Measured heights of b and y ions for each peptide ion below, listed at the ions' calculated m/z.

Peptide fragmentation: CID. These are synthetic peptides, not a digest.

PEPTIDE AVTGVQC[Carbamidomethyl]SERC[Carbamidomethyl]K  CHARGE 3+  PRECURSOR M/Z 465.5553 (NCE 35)
<pre>
147.11/1 = y1
154.08/1 = y2++
171.11/6 = b2
232.13/1 = y3++
272.16/2 = b3
296.65/1 = y4++
307.14/1 = y2
329.18/1 = b4
340.16/1 = y5++
420.18/1 = y6++
428.25/1 = b5
463.24/1 = y3
484.21/4 = y7++
533.74/2 = y8++
544.76/1 = b10++
556.31/1 = b6
562.25/7 = y9++
592.29/1 = y4
612.78/100 = y10++
624.78/1 = b11++
662.31/1 = y11++
679.32/1 = y5
716.34/1 = b7
803.37/1 = b8
839.35/1 = y6
932.41/1 = b9
967.41/1 = y7
1123.50/1 = y9
</pre>

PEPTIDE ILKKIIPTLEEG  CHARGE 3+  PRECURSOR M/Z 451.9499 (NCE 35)
<pre>
178.14/1 = b3++
205.08/2 = y2
227.18/1 = b2
242.19/1 = b4++
334.12/1 = y3
355.27/6 = b3
403.80/1 = b7++
447.21/1 = y4
483.37/1 = b4
500.29/1 = y9++
510.86/6 = b9++
564.34/1 = y10++
575.38/29 = b10++
596.45/1 = b5
620.88/1 = y11++
639.91/100 = b11++
645.31/1 = y6
709.53/1 = b6
806.59/1 = b7
907.63/1 = b8
1020.72/1 = b9
</pre>

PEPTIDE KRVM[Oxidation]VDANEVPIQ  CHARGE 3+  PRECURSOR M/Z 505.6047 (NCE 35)
<pre>
147.08/5 = y1
260.16/3 = y2
266.16/1 = b4++
285.20/1 = b2
315.69/1 = b5++
357.21/18 = y3
373.20/1 = b6++
384.27/1 = b3
456.28/1 = y4
465.74/1 = b8++
530.27/1 = b9++
531.31/1 = b4
579.80/40 = b10++
585.32/1 = y5
628.33/3 = b11++
630.38/1 = b5
684.87/100 = b12++
693.86/1 = y12++
699.37/1 = y6
745.40/1 = b6
770.40/1 = y7
816.44/1 = b7
1059.53/1 = b9
1158.59/1 = b10
</pre>

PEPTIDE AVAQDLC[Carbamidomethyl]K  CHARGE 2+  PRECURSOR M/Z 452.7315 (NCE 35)
<pre>
147.11/3 = y1
171.11/18 = b2
242.15/5 = b3
268.13/1 = y4++
307.14/6 = y2
332.16/2 = y5++
367.68/32 = y6++
370.21/5 = b4
417.21/20 = y7++
420.23/7 = y3
485.24/2 = b5
535.25/12 = y4
598.32/4 = b6
663.31/12 = y5
734.35/100 = y6
758.35/9 = b7
833.42/2 = y7
</pre>